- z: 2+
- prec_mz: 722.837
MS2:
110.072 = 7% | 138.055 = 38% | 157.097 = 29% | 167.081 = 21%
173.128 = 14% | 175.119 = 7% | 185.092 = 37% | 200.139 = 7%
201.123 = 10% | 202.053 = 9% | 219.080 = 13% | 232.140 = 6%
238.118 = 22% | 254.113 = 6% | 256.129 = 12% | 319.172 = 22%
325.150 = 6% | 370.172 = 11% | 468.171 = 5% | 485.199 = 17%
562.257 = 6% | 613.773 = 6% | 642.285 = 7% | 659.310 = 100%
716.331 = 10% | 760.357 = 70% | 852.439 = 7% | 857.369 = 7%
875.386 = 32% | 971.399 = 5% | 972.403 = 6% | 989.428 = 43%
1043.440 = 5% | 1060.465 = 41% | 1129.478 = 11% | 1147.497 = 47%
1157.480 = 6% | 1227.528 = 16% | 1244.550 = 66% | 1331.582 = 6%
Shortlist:
#1 LSPSANDTPNESGR, 99%
Modifications: none | Chemical formula: C57H93N19O25 | Theoretical neutral mass: 1443.6590 Da | Intensity explained: 85% | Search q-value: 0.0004 | Order not fixed by the main ion series: N10-E11
Peak identities: internal SP-CO 157.097, internal SP-H2O 167.081, a2 173.128, y1 175.119, internal SP 185.092, b2 201.123, y2 232.140, internal PSA-H2O 238.118, internal PSA 256.129, y3 319.172, internal PSAN 370.172, internal PSAND 485.199, y5 562.257, y12-H2O^2 613.773, y6-NH3 642.285, y6 659.310, y7 760.357, y8-H2O 857.369, y8 875.386, y9-NH3 972.403, y9 989.428, y10-NH3 1043.440, y10 1060.465, y11-H2O 1129.478, y11 1147.497, y12-NH3 1227.528, y12 1244.550, y13 1331.582

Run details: The study covers Spodoptera frugiperda and Trichoplusia ni. The sample: strain: Sf21; material: cells; extract: tryptic peptides, high pH reversed-phase prefractionated; method: MaxQuant Andromeda peak list, HCD FTMS. The proteins were cleaved with trypsin. The software merged each recognised isotope cluster into one peak at charge 1.